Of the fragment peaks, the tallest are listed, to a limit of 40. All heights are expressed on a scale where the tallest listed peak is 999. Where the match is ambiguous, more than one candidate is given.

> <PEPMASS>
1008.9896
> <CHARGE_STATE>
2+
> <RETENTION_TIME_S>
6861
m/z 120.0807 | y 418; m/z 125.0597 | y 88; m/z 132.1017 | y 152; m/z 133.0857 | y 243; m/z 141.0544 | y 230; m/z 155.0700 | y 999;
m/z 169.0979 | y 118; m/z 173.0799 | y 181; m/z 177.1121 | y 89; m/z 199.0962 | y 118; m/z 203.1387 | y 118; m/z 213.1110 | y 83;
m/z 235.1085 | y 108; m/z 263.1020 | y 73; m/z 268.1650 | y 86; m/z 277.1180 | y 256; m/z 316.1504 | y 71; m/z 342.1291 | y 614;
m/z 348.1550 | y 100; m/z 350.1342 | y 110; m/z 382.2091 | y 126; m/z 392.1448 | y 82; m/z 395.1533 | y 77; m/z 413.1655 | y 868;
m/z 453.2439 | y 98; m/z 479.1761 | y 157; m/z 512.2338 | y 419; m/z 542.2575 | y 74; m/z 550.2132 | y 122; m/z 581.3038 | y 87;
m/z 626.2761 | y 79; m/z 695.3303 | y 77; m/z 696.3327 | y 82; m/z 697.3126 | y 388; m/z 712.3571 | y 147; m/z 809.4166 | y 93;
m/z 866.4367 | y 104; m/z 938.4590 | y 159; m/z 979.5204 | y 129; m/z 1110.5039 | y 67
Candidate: [Acetyl]-SDPAVNAQLDGIISDFEAL
Match probability: 0.99
Other contenders: none found
Molecular formula: C88H137N21O33
Calculated mass: 2015.9688 Da
Mass error: -2.0 ppm
Bonds covered: 9 of 18
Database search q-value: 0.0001
Protein match: Isoform 5 of Septin-9 (SEPTIN9, Q9UHD8-5)
Taxon: Homo sapiens
Neutral mass: 2015.965 Da
Peak identities:
Imm-F 120.0807
y1 132.1017
internal PA 169.0979
y2 203.1387
internal DF-CO 235.1085
internal DF 263.1020
internal PAV 268.1650
internal FE 277.1180
internal ISD 316.1504
b3 342.1291
internal FEA 348.1550
internal SDF 350.1342
internal PAVN 382.2091
internal DFE 392.1448
b4-H2O 395.1533
b4 413.1655
internal PAVNA 453.2439
internal SDFE 479.1761
b5 512.2338
internal PAVNAQ 581.3038
b6 626.2761
b7 697.3126
b9 938.4590
b11 1110.5039

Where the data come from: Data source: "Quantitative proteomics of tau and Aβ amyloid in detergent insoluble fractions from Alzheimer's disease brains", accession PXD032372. The biological material was derived from Homo sapiens. Recorded for this sample: material: frontal cortex; clinical group: Alzheimer's disease. Proteins were digested with Lys-N. Tandem mass spectra were obtained on Orbitrap Eclipse by means of HCD fragmentation.